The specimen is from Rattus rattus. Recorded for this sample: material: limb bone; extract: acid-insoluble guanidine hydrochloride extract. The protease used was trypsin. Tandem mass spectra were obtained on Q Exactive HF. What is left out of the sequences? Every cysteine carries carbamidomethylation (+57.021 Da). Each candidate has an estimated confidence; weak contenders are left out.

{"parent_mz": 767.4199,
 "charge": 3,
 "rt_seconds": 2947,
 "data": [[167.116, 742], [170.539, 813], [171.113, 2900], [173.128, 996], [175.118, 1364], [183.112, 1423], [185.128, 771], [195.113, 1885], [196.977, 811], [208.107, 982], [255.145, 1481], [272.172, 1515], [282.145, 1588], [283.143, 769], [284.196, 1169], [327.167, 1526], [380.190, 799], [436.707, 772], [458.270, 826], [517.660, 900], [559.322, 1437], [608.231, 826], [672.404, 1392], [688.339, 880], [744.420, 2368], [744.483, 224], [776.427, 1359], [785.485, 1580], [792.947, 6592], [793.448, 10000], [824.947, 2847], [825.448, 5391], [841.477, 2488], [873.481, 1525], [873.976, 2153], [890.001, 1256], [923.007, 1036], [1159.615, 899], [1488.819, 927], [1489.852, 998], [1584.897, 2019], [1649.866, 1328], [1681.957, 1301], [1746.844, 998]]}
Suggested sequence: GILSSPPPP(ox)GQSHMLLLTSVPR - 0.65; alternatively GILSSPPPPGQSHM(ox)LLLTSVPR - 0.30
Measured neutral mass: 2299.238 Da
Peak assignments for the first candidate: y15++ 13C 825.448 | b2+ 171.113 | y15++ 824.947 | y16++ 13C 873.976 | int SPP 282.145 | y7+ 785.485 | y16++ 873.481 | y2+ 272.172 | y2-NH3+ 255.145 | y5+ 559.322 | y6+ 672.404 | y1+ 175.118 | y14++ 776.427 | b3+ 284.196 | y4+ 458.270